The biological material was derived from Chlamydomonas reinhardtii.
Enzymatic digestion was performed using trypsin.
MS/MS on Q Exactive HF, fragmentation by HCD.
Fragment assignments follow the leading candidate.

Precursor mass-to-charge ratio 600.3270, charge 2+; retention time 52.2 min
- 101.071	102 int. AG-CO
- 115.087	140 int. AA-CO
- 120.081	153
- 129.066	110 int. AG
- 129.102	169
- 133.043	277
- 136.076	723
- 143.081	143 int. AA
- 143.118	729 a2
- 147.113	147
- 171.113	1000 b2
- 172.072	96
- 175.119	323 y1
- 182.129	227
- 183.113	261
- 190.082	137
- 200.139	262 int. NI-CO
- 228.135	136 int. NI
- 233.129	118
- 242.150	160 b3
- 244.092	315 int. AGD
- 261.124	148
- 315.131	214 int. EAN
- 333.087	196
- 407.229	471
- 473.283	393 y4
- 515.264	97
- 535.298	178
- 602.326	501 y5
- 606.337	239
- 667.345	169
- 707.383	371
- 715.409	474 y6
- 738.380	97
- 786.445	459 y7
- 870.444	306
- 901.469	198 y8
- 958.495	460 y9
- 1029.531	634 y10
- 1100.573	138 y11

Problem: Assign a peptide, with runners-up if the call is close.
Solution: VAAGDALEANIR
Match confidence: fairly confident, 90%

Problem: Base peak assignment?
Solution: What appears at m/z 171.113 is b2, namely the first 2 residues (VA), charge 1+.